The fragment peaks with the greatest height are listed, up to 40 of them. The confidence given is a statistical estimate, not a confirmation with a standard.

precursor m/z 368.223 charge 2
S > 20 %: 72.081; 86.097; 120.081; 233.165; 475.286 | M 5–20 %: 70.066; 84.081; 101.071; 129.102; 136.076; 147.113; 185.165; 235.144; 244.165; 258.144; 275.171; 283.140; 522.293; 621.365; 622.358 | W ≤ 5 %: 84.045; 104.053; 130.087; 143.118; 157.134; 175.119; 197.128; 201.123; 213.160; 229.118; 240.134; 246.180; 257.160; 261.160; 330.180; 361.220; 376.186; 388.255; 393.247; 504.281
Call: FLSAAVK
Confidence: 90%
Elemental formula: C35H58N8O9 | Monoisotopic mass: 734.4327 Da | Matched intensity: 64% | Bond coverage: 4 of 6 | Measured neutral mass: 734.431 Da
What each peak is:
* 86.097 = imm(L/I)
* 120.081 = imm(F)
* 233.165 = a2
* 475.286 = y5
* 72.081 = imm(V)
* 147.113 = y1
* 129.102 = y1-H2O
* 84.081 = imm(K-NH3)
* 201.123 = internal LS
* 261.160 = b2
* 246.180 = y2
* 130.087 = y1-NH3
* 388.255 = y4
* 330.180 = b3-H2O

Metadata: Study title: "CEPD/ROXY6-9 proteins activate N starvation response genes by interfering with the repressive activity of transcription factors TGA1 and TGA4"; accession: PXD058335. Material from Arabidopsis thaliana was analysed. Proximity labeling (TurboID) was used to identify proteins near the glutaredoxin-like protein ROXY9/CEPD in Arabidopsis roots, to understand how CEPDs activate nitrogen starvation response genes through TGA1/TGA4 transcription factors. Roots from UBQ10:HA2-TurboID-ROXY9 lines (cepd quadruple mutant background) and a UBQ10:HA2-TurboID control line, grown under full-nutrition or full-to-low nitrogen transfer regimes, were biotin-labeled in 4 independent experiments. The protein sample was treated with trypsin for digestion. Data were collected on Q Exactive HF. The software merged each recognised isotope cluster into one peak at charge 1.